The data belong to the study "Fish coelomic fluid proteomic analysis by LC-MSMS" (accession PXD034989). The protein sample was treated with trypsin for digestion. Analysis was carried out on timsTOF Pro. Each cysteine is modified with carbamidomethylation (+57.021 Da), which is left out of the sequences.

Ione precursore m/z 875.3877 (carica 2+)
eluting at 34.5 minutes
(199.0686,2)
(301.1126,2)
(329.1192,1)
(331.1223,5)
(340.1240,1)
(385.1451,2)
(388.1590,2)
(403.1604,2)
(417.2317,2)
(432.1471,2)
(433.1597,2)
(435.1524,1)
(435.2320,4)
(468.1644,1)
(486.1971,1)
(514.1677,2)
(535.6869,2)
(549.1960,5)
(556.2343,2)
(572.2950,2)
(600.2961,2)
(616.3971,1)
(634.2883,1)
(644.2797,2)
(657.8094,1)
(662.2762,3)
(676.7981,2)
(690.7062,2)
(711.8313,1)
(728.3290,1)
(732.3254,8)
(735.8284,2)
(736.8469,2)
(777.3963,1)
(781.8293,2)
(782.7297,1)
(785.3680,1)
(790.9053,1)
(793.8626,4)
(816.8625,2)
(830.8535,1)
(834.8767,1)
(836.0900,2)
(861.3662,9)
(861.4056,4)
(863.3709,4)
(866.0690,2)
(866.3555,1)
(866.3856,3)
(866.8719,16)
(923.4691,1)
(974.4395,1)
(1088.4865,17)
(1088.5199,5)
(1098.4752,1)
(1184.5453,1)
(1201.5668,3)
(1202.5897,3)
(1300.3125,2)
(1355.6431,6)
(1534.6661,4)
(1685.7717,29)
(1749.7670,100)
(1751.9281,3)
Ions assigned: y3 435.2320, y4 572.2950, y5 732.3254, y6 861.3662, y7 974.4395, y8 1088.4865, y9 1201.5668, y12 1534.6661, b3 331.1223, b5 549.1960, b6 662.2762, y9-NH3 1184.5453, y11-CH4SO 1355.6431, b2-NH3 199.0686, precursor-H2O^2 866.3856, precursor-NH3^2 866.8719, precursor 1749.7670, NDA internal 301.1126, IEC internal 403.1604
Best candidate: TNDAM(+15.99)INIECHYPR, high
Molecular formula: C72H112N22O25S2
Calculated monoisotopic mass: 1748.7610 Da
Precursor error: -0.1 ppm
Backbone bonds with an ion: 9 of 13
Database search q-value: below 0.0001